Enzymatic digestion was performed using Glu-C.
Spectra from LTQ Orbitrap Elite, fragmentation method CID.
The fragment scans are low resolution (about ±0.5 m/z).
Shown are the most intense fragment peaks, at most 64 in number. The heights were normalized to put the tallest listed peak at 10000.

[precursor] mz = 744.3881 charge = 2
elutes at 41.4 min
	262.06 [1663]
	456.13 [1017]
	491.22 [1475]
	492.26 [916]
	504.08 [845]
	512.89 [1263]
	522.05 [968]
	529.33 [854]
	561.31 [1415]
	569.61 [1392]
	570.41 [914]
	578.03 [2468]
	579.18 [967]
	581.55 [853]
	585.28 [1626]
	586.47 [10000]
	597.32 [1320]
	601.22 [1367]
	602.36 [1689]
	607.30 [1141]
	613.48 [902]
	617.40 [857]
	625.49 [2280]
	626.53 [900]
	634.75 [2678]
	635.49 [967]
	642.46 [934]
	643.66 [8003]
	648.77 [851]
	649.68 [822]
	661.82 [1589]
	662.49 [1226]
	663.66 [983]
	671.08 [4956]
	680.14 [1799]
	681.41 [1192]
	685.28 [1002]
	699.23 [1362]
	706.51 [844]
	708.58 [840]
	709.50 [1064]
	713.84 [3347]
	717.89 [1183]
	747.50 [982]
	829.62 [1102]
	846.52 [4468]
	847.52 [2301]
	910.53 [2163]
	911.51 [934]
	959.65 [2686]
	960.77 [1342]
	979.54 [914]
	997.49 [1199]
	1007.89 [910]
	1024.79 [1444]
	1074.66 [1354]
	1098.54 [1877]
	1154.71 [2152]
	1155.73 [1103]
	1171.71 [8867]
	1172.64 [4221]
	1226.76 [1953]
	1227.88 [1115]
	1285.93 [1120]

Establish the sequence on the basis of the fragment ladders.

Precursor m/z 744.3881 at 2+ works out to 1486.762 Da neutral mass.

y series, read from the C-terminus, starting from water plus a proton (19.018):
y2 262.06: +243.04 = a gap that may be D + K/Q, or E + N, or G + W, or R + S (this step gives no order)
y4 491.22: +229.16 = a gap that may be D + N, or K/Q + T (this step gives no order)
y6 747.50: +256.28 = a gap consistent with K/Q + K/Q
y7 846.52: +99.02 = V
y8 959.65: +113.13 = L/I
y9 1074.66: +115.01 = D
y10 1171.71: +97.05 = P
MH+ exceeds the last y ion by 316.06, corresponding to a gap that may be C(+57.02) + R (this step gives no order)

Stepping through the b ions from the N-terminus, beginning from a proton (1.007):
b(n) 529.33: +528.32 = residues left unassigned
b(n) 642.46: +113.13 = L/I
b(n) 997.49: +355.03 = residues left unassigned
b(n) 1098.54: +101.05 = T
b(n) 1226.76: +128.22 = K/Q
Interval from the last b ion to the full peptide (MH+ less H2O): 243.00 = a gap that may be D + K/Q, or E + N, or G + W, or R + S (this step gives no order)

These singly charged ions give only part of the sequence: [316.06 Da]PDLV[256.28 Da]T(K/Q)[243.04 Da]. L is written for L/I.

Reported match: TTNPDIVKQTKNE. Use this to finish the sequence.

- TTN: calculated 316.138, observed 316.06
- KQ: calculated 256.154, observed 256.28
- NE: calculated 243.086, observed 243.04
The whole peptide comes to 1486.763 Da, against 1486.762 measured.

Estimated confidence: 99%
Assignments: y10++ at 586.47 | y10 at 1171.71 | y11++ at 643.66 | b12++ at 671.08 | y7 at 846.52 | y10 isotope at 1172.64 | y8 at 959.65 | y7 isotope at 847.52 | b11 at 1226.76 | b10 at 1098.54 | y5-NH3 at 602.36 | y2 at 262.06 | y4 at 491.22 | y9 at 1074.66 | y8 isotope at 960.77 | b9 at 997.49 | b11 isotope at 1227.88 | y6 at 747.50 | b6 at 642.46 | b9-H2O at 979.54 | b5 at 529.33